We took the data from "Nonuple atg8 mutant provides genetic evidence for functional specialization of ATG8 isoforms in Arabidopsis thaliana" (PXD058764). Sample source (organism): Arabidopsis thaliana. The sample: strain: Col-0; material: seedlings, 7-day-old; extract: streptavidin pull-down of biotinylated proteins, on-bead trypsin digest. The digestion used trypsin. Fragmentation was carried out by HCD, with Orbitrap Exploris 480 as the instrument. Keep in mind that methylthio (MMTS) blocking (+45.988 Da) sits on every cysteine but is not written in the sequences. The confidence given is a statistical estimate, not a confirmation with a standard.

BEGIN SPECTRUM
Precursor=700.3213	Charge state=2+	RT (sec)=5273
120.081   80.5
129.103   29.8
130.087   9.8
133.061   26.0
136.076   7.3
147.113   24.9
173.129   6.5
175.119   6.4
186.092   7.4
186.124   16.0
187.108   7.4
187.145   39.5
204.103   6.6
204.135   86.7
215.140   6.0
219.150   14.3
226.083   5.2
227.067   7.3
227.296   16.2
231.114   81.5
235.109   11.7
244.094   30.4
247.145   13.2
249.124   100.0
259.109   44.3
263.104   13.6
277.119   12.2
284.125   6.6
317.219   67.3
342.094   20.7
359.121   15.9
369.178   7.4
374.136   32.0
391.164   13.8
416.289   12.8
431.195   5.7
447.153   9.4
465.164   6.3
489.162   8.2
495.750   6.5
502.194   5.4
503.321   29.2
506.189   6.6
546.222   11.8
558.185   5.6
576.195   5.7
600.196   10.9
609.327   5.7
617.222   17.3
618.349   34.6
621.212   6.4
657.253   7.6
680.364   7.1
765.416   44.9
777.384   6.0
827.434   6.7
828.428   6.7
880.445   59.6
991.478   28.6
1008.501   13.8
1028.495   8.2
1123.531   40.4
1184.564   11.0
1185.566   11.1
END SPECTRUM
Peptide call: EFDQDFDSVLGK, 99%
Mods: none | Formula: C62H90N14O23 | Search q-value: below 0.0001 | Neutral mass: 1398.628 Da
Fragment assignments:
m/z 120.081: immonium F
m/z 129.103: y1-H2O
m/z 130.087: y1-NH3
m/z 147.113: y1
m/z 186.124: y2-H2O
m/z 187.108: y2-NH3
m/z 204.135: y2
m/z 235.109: internal FD-CO
m/z 244.094: internal DQ
m/z 249.124: a2
m/z 259.109: b2-H2O
m/z 263.104: internal FD
m/z 277.119: b2
m/z 317.219: y3
m/z 359.121: internal DQD
m/z 374.136: b3-H2O
m/z 391.164: internal FDQ
m/z 416.289: y4
m/z 465.164: internal DFDS
m/z 495.750: y9-H2O^2
m/z 502.194: b4-H2O
m/z 503.321: y5
m/z 506.189: internal FDQD
m/z 617.222: b5-H2O
m/z 618.349: y6
m/z 765.416: y7
m/z 880.445: y8
m/z 991.478: y9-NH3
m/z 1008.501: y9
m/z 1123.531: y10